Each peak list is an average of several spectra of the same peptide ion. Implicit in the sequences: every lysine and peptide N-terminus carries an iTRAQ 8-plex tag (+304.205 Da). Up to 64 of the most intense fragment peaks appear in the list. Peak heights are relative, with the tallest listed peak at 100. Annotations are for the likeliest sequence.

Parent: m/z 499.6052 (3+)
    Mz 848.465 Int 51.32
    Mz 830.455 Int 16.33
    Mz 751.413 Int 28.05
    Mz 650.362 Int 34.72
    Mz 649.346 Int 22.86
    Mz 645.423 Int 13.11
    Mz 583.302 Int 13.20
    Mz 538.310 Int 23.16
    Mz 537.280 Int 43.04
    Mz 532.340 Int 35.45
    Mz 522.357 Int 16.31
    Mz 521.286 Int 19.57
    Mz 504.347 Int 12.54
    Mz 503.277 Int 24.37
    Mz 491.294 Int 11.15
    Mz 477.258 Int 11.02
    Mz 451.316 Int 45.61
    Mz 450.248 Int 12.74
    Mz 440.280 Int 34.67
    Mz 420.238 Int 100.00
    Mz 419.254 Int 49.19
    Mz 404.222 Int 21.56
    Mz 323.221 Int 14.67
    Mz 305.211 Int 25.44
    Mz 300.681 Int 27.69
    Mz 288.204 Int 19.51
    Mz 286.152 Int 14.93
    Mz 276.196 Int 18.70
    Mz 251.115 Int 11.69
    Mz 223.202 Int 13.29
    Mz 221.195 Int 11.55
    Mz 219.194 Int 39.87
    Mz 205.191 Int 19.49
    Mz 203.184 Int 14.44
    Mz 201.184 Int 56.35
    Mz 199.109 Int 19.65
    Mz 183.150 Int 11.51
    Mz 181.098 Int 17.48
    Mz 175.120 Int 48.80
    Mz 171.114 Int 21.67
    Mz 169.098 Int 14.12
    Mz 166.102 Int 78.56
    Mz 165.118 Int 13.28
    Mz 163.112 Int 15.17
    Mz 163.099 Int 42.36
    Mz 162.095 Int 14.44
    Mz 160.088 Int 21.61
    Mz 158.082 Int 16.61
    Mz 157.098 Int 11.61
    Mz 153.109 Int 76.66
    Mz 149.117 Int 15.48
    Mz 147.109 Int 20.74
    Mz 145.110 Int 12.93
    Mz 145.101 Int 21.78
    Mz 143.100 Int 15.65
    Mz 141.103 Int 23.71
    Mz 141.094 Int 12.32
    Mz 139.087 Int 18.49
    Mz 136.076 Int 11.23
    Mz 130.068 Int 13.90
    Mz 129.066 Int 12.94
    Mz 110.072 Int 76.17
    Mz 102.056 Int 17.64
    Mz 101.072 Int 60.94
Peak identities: y1 +R = 175.120 | y3 +FQ = 450.248 | y4 +S = 537.280 | y5 +L = 650.362 | y6 +T = 751.413 | y7 +P = 848.465 | b1 +D = 420.238 | b2 +T = 521.286 | b3 +Q = 649.346 | y2-NH3 = 286.152 | y7-H2O = 830.455 | b2-H2O = 503.277 | Imm-Q = 101.072 | tag ion = 305.211
Peptide: DTQPTLSFQR
Probability: 0.99
Close rivals: none
Modified residues: only the fixed ones | Share of listed intensity explained: 30% | Cleavages seen: 8 of 9

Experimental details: Organism: Escherichia coli. For these spectra the fragmentation method was HCD.